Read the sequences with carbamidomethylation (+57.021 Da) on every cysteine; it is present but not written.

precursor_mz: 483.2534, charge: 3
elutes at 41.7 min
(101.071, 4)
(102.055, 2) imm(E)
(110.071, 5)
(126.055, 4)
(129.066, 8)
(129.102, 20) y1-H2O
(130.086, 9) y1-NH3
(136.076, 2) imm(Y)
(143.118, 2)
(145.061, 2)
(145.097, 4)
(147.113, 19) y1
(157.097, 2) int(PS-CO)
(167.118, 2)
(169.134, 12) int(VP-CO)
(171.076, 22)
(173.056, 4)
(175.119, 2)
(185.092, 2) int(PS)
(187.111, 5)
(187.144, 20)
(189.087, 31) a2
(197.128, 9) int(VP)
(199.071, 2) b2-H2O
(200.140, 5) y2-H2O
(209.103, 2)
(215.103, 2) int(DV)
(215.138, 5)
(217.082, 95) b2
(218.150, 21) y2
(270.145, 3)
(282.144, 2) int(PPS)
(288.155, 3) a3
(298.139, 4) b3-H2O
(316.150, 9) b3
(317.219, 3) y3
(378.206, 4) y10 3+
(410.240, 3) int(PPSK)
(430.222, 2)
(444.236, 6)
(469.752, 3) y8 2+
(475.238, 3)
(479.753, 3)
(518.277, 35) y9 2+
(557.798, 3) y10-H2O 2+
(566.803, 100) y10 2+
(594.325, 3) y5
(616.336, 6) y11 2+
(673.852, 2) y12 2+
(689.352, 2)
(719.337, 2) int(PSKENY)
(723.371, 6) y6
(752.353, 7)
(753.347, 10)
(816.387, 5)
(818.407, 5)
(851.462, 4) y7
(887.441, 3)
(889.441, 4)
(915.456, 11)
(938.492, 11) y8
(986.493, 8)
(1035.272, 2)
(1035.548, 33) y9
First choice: TDVPPSKENYVAK 0.99
Modified residues: none
Molecular formula: C64H102N16O22
Calculated monoisotopic mass: 1446.7355 Da
Precursor error: +2.0 ppm
Bond coverage: 11 of 12
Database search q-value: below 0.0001
Observed mass: 1446.738 Da

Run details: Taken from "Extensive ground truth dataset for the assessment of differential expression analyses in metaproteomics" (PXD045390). Proteolysis was carried out with trypsin. These are HCD spectra acquired on Orbitrap Exploris 480.